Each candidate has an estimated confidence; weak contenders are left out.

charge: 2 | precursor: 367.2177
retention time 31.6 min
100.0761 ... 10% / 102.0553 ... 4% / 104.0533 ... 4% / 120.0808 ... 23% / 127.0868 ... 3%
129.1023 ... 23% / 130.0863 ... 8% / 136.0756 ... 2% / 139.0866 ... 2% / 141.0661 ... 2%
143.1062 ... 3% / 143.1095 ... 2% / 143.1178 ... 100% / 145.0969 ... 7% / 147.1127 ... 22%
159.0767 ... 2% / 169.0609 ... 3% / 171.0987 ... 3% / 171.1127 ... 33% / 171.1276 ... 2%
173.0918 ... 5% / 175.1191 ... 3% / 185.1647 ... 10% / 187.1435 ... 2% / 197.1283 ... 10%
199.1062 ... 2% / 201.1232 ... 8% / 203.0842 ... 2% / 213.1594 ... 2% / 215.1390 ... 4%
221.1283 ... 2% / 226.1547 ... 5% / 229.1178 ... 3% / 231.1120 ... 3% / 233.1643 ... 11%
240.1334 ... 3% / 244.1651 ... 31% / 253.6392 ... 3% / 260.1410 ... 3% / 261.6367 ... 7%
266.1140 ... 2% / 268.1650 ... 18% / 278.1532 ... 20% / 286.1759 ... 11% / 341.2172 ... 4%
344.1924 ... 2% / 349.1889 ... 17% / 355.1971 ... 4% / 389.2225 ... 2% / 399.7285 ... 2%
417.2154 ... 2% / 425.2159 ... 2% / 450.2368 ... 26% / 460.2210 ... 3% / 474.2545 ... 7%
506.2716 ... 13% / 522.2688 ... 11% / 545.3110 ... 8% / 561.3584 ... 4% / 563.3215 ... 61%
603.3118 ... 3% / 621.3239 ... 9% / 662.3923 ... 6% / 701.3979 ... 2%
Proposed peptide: AVLTAMK (prob. 99%)
Modified residues: none; Chemical formula: C32H60N8O9S; Calculated mass: 732.4204 Da; Matched intensity: 66%; Backbone bonds with an ion: 6 of 6; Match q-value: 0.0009
Fragment ions:
mz,ion
147.1127,y1 +K
278.1532,y2 +M
349.1889,y3 +A
450.2368,y4 +T
563.3215,y5 +L
662.3923,y6 +V
171.1127,b2 +AV
129.1023,y1-18
130.0863,y1-17
260.1410,y2-18
545.3110,y5-18
143.1178,a2
145.0969,internal TA-28
173.0918,internal TA
185.1647,internal VL-28
187.1435,internal LT-28
197.1283,internal LT-18
203.0842,internal AM
213.1594,internal VL
215.1390,internal LT
268.1650,internal LTA-18
286.1759,internal LTA
417.2154,internal LTAM
104.0533,immonium M

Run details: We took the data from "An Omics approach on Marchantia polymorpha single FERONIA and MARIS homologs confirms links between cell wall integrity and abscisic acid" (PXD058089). The sample under study is from Marchantia polymorpha. Conditions of this sample: run type: fraction series; material: thallus with rhizoids; pooled conditions: Tak-1, Tak-2, Mpfer-1, Mpmri-1; extract: strong cation exchange fractionation; fraction: SCX fraction 6. Proteolysis: trypsin. Fragmentation: HCD; instrument: Q Exactive Plus.